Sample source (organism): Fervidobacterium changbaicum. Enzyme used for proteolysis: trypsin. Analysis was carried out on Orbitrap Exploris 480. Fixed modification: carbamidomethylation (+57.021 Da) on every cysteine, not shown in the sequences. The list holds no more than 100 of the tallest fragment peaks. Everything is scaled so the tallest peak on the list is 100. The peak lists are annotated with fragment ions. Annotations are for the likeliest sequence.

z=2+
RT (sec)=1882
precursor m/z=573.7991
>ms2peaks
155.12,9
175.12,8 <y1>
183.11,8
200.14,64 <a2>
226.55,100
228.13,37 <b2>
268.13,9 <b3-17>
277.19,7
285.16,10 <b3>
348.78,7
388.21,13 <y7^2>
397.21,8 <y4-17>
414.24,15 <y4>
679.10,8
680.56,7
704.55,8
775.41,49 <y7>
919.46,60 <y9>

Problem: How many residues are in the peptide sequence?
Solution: It has 11 residues.

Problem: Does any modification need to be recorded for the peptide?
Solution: No modification to report.

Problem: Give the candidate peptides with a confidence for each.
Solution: NLGSPTYPAAR
Conf.: 0.99
Competing matches: n/a